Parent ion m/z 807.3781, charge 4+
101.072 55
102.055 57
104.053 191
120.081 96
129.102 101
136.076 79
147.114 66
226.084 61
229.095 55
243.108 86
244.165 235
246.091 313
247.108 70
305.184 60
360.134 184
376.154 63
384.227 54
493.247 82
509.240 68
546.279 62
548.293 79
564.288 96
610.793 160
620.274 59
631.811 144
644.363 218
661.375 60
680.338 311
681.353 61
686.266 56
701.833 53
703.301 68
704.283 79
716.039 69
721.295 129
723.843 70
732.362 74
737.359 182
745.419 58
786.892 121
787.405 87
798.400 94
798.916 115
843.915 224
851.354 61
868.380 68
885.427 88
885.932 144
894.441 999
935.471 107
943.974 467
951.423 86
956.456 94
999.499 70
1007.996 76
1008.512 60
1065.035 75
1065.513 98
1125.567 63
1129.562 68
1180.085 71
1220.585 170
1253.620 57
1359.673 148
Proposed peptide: MNNPTYFTENQVTNVNPHNEHTPIESAK [high]
Modified residues: none
Molecular formula: C138H208N40O48S
Organism: Cellulophaga lytica
Neutral mass: 3225.483 Da
What each peak is: 894.441: y16^2 | 943.974: y17^2 | 246.091: b2 | 680.338: y12^2 | 843.915: y15^2 | 644.363: y6 | 104.053: M immonium | 360.134: b3 | 737.359: y13^2 | 1359.673: y12 | 885.932: y16-NH3^2 | 631.811: y11^2 | 721.295: b6 | 786.892: y14^2 | 935.471: y17-NH3^2 | 129.102: y1-H2O | 120.081: F immonium | 956.456: y25^3 | 885.427: y16-H2O^2 | 243.108: int. NQ | 136.076: Y immonium | 704.283: b6-NH3 | 1007.996: y18^2 | 1065.035: y19^2 | 1180.085: y21^2 | 999.499: y18-NH3^2 | 1129.562: y20^2 | 509.240: int. PTYF | 868.380: b7 | 147.114: y1 | 1125.567: y10 | 851.354: b7-NH3 | 305.184: y3 | 745.419: y7 | 1253.620: y22^2 | 102.055: E immonium | 101.072: Q immonium | 229.095: int. NN

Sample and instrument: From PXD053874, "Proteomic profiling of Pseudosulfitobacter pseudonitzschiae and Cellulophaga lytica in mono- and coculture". Species listed for the study: Cellulophaga lytica and Pseudosulfitobacter pseudonitzschiae. Sample details: material: cells from agar colonies; medium: RMAR agar (1.2% agar). The enzyme used for digestion was trypsin. Which instrument and fragmentation? Orbitrap Exploris 480 and HCD.